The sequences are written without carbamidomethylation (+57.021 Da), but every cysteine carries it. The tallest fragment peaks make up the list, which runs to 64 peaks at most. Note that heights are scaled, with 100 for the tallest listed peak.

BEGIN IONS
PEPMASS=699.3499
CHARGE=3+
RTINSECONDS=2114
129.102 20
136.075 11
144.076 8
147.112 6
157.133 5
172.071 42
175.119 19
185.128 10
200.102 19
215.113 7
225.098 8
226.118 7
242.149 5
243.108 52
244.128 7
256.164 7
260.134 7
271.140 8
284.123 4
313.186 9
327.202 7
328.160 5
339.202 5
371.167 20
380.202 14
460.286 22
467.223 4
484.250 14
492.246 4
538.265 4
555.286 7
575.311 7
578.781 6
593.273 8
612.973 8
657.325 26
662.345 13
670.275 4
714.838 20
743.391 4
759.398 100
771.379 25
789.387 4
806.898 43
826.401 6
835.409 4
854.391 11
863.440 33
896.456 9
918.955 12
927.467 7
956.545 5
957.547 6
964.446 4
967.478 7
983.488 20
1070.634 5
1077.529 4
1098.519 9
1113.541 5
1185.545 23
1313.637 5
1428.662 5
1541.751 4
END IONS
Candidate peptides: {"[Carbamyl]-GAAQLALDKSDSHPSDALTR": "99%"}
Modified residues: carbamylation on the N-terminus
Formula: C86H142N28O33
Mass error: -0.7 ppm
Protein match: Very long-chain specific acyl-CoA dehydrogenase, mitochondrial (ACADVL, P49748)
Position in protein: 43-62
Residues whose order the peaks leave open: G1-A2, L18-T19
Peak identities: 144.076 -> a2; 157.133 -> int. LA-CO; 172.071 -> b2; 175.119 -> y1; 185.128 -> int. LA; 200.102 -> int. AQ; 215.113 -> a3; 225.098 -> b3-H2O; 242.149 -> int. QL; 243.108 -> b3; 244.128 -> int. DK; 271.140 -> int. AAQ; 313.186 -> int. AQL; 371.167 -> b4; 380.202 -> y7 2+; 460.286 -> y4; 467.223 -> b5-NH3; 484.250 -> b5; 492.246 -> y9 2+; 538.265 -> b6-NH3; 555.286 -> b6; 575.311 -> y5; 593.273 -> y11 2+; 657.325 -> y12 2+; 662.345 -> y6; 714.838 -> y13 2+; 759.398 -> y7; 771.379 -> y14 2+; 806.898 -> y15 2+; 854.391 -> b17 2+; 863.440 -> y16 2+; 896.456 -> y8; 918.955 -> y17-NH3 2+; 927.467 -> y17 2+; 983.488 -> y9; 1098.519 -> y10; 1113.541 -> b11; 1185.545 -> y11; 1313.637 -> y12; 1428.662 -> y13; 1541.751 -> y14

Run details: The sample comes from Homo sapiens. Experimental condition: clinical group: histologically normal; time: adult; material: natural killer cells; extract: basic reversed-phase peptide fractionation; method: basic reversed-phase fractionation, LTQ Orbitrap Elite; fraction: 25. The experiment used HCD for fragmentation.